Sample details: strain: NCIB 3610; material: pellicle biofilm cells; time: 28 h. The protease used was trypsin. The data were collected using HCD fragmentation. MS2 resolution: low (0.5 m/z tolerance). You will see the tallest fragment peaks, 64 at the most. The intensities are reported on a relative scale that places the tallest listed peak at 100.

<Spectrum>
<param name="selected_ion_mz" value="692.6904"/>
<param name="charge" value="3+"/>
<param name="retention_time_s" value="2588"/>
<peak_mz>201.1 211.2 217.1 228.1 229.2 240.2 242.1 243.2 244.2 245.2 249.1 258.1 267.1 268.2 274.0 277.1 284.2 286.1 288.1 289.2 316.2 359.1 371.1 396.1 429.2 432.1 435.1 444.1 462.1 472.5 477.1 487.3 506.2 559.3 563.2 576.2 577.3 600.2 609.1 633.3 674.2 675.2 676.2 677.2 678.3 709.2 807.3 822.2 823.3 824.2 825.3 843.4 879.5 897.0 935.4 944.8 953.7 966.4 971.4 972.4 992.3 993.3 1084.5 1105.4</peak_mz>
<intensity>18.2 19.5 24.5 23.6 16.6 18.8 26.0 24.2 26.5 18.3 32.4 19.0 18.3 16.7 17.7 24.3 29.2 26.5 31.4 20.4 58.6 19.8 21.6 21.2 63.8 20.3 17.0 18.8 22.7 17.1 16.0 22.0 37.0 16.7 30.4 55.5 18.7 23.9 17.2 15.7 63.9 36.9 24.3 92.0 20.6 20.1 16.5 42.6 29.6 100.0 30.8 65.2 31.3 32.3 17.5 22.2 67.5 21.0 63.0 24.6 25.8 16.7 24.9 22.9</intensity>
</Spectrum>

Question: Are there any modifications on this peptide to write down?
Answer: No reportable modification.

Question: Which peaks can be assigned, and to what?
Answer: 288.1 (y_2 +IR) | 462.1 (y_4 +SS) | 576.2 (y_5 +N) | 677.2 (y_6 +T) | 824.2 (y_7 +F) | 971.4 (y_8 +F) | 1084.5 (y_9 +L) | 897.0 (y_15^2+) | 953.7 (y_16^2+ +I) | 284.2 (b_3 +GII) | 432.1 (b_8^2+) | 992.3 (b_9 +E) | 1105.4 (b_10 +L) | 577.3 (y_5 13C) | 678.3 (y_6 13C) | 825.3 (y_7 13C) | 972.4 (y_8 13C) | 993.3 (b_9 13C)

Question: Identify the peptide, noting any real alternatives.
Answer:
#1 GIIEQQHGELFFTNSSIR (0.99)

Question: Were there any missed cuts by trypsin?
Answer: There are none.

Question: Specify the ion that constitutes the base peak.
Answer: m/z 824.2 is due to y_7, that is, the last 7 residues (FTNSSIR), charge 1+.

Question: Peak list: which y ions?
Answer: y2, y4, y5, y6, y7, y8, y9, y15 and y16.